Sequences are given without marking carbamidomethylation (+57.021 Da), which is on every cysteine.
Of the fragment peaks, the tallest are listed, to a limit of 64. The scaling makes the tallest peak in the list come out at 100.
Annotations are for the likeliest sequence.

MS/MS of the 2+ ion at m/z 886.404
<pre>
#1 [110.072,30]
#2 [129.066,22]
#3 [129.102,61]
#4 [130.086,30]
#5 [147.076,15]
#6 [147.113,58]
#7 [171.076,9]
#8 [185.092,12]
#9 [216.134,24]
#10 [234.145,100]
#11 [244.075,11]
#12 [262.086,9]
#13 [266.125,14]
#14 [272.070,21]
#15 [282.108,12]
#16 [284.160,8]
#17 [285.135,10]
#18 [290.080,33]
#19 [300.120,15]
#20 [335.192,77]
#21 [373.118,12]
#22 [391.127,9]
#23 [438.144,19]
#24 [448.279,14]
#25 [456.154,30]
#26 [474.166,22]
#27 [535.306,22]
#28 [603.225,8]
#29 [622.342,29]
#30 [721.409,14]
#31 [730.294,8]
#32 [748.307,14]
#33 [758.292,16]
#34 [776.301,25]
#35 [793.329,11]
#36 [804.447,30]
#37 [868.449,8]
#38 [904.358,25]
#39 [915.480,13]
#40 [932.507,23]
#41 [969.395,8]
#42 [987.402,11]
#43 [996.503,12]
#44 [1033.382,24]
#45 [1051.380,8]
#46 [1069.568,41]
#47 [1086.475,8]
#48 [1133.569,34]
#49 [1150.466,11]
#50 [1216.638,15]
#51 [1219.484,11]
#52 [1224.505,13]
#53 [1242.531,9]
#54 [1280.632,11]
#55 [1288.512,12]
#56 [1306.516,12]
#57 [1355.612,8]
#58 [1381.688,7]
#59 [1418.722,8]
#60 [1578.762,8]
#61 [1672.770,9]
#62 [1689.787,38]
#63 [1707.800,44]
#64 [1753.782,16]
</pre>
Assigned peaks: 147.113 y1 +K, 234.145 y2 +S, 335.192 y3 +T, 448.279 y4 +L, 535.306 y5 +S, 622.342 y6 +S, 721.409 y7 +V, 868.449 y8 +M[+15.9949], 996.503 y9 +Q, 1133.569 y10 +H, 1280.632 y11 +F, 1381.688 y12 +T, 290.080 b2 +EC, 391.127 b3 +T, 776.301 b6 +TFH, 904.358 b7 +Q, 1150.466 b9 +M[+15.9949]V, 129.102 y1-18, 130.086 y1-17, 216.134 y2-18, 804.447 y8-64, 932.507 y9-64, 1069.568 y10-64, 1216.638 y11-64, 1418.722 y13-64, 1578.762 y14-64, 272.070 b2-18, 373.118 b3-18, 474.166 b4-18, 758.292 b6-18, 987.402 b8-64, 1033.382 b8-18, 1086.475 b9-64, 1219.484 b10-18, 1306.516 b11-18, 262.086 a2, 748.307 a6, 266.125 int. HQ, 285.135 int. FH, 110.072 imm(H)
Plausible peptides:
1) ECTTFHQM[+15.9949]VSSLTSK	0.99
Mods: oxidation on M8 | Matched intensity: 72% | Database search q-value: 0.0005 | Stretches of unproven order: E1-C2

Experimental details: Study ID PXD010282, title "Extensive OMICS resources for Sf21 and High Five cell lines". Species listed for the study: Spodoptera frugiperda and Trichoplusia ni. The sample: strain: Sf21; material: cells; extract: tryptic peptides, high pH reversed-phase prefractionated; method: MaxQuant Andromeda peak list, HCD FTMS. Proteolysis: trypsin. The software merged each recognised isotope cluster into one peak at charge 1.